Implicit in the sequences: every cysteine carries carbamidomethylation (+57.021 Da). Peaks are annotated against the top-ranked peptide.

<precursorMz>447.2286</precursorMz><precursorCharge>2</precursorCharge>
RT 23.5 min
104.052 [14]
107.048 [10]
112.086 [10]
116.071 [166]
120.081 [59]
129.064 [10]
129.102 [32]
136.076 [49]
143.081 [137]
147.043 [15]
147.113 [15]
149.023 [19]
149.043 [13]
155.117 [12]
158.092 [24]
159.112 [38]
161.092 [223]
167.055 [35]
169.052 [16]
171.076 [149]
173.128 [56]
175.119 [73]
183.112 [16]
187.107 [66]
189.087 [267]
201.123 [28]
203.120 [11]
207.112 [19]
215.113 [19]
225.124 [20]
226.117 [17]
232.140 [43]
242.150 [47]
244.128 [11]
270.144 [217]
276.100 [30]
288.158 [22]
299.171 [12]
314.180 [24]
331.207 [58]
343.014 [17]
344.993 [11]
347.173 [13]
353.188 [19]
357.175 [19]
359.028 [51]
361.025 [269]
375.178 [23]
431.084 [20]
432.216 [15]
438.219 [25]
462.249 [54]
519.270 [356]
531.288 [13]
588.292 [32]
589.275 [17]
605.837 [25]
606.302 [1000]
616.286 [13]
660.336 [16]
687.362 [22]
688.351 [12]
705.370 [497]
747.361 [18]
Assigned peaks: 606.302 -> y6, 705.370 -> y7, 519.270 -> y5, 189.087 -> b2, 161.092 -> a2, 270.144 -> b3-H2O, 171.076 -> b2-H2O, 175.119 -> y1, 187.107 -> int VS, 331.207 -> y3, 173.128 -> int TV-CO, 462.249 -> y4, 232.140 -> y2, 159.112 -> int VS-CO, 588.292 -> y6-H2O, 276.100 -> int SGM, 201.123 -> int TV, 438.219 -> parent-H2O^2+, 314.180 -> y3-NH3, 158.092 -> y1-NH3, 687.362 -> y7-H2O, 288.158 -> b3, 353.188 -> y7^2+, 357.175 -> b4-H2O, 215.113 -> y2-NH3, 589.275 -> y6-NH3, 226.117 -> int VSG-H2O, 183.112 -> int TV-H2O, 104.052 -> imm(M), 244.128 -> int VSG, 112.086 -> imm(R-NH3)
Candidate sequences:
1. STVSGMVGR: 0.99
Mods: none
Formula: C35H64N12O13S
Calculated monoisotopic mass: 892.4437 Da
Error: -1.1 ppm
Intensity explained: 74%
Backbone bonds with an ion: 7 of 8
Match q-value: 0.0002
Protein match: Reticulon-like protein (BN1205_067430, B9PMP2)
Residues: 90-98
Observed mass: 892.443 Da

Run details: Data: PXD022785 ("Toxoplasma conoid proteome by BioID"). The biological source of the sample is Toxoplasma gondii RH. Sample details: strain: RH Δku80 TATi; material: tachyzoites; treatment: biotin; dose: 150 µM; time: 24 h; medium: ED1 medium in human foreskin fibroblasts; extract: streptavidin pulldown. The protease used was trypsin. The instrument in this experiment was Q Exactive.